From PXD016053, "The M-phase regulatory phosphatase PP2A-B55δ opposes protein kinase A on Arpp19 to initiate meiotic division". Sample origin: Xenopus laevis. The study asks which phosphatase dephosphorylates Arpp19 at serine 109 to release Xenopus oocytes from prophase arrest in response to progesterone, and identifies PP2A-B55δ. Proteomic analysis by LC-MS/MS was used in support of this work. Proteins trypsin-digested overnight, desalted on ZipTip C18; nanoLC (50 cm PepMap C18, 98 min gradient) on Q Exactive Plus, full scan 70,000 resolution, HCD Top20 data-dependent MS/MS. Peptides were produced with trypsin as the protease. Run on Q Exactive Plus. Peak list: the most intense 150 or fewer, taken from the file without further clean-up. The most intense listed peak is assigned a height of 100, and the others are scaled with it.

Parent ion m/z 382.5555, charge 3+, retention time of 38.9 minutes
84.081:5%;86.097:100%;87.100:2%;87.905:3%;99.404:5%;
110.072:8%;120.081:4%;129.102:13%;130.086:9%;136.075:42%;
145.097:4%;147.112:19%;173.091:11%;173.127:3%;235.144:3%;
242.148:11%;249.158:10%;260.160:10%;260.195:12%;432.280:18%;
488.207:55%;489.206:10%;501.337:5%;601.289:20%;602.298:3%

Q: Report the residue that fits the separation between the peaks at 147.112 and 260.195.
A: They sit 113.083 apart, and that matches leucine or isoleucine (L/I) (residue mass 113.084).

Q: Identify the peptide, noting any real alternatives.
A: SREDIITALK
P(correct): 99%
Alternative assignments: -

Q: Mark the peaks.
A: 84.081 immonium K-NH3, 86.097 immonium L/I, 87.100 immonium L/I M+1, 129.102 y1-H2O, 130.086 y1-NH3, 145.097 internal TA-CO, 147.112 y1, 173.091 internal TA, 260.195 y2, 432.280 y4, 488.207 b4, 489.206 b4 M+1, 601.289 b5

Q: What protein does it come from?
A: Vacuolar protein sorting-associated protein 13C isoform X1 (vps13c.L, A0A8J1MMF3), residues 266 to 275 (shared; other genes: 1).

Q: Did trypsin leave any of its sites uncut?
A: The enzyme failed to cut after R2, giving a count of 1.